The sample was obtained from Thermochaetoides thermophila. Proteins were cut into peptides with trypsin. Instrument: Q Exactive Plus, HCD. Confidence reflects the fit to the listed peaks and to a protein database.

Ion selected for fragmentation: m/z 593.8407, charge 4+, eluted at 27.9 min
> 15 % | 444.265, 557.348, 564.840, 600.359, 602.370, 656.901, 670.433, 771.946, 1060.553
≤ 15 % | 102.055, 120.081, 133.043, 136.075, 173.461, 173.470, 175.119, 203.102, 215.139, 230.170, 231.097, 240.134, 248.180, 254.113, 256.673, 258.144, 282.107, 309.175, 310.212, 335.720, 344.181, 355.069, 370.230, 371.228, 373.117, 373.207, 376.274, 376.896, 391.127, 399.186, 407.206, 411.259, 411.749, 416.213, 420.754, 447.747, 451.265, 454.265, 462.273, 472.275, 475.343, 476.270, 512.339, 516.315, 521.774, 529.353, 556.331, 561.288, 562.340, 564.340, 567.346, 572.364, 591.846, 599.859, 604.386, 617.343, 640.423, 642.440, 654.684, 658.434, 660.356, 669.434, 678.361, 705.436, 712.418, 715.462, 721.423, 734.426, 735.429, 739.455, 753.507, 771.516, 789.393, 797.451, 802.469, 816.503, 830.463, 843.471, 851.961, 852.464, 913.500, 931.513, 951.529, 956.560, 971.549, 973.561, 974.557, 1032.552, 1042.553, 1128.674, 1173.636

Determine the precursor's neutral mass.
The calculation (m/z − 1.00728) × 4 returns 2371.334 Da.

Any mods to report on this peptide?
Yes; a TMT 6/10/11-plex tag on the N-terminus, carbamidomethylation on C5 and a TMT 6/10/11-plex tag on K12.

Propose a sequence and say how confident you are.
(+229.16)-VDILC(+57.02)TELAPGK(+229.16)PITMR, almost certain, 99%

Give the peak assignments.
y1 (175.119), y3 (407.206), y5 (617.343), y5^2 (309.175), y7^2 (516.315), y8 (1128.674), y8^2 (564.840), y8^3 (376.896), y9^2 (600.359), y10^2 (656.901), y11^2 (721.423), y12^2 (771.946), y13^2 (851.961), b2 (444.265), b3 (557.348), b4 (670.433), b5 (830.463), b6 (931.513), b7 (1060.553), b8 (1173.636), y8-NH3^2 (556.331), y9-NH3^2 (591.846), y11-H2O^2 (712.418), b6-H2O (913.500), a3 (529.353), a4 (642.440), a5 (802.469), a7 (1032.552), int. TE-CO (203.102), int. IT (215.139), int. TE (231.097), int. TEL (344.181), int. C(+57.02)TE-H2O (373.117), int. C(+57.02)TE (391.127), int. PGK(+229.16) (512.339), immonium E (102.055), immonium C(cam) (133.043), tag ion (230.170), y13^2 isotope (852.464)

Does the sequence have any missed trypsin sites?
Missed cleavages: none.

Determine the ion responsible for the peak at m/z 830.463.
The ion observed at m/z 830.463 is b5. It represents the first 5 residues (VDILC), charge 1+.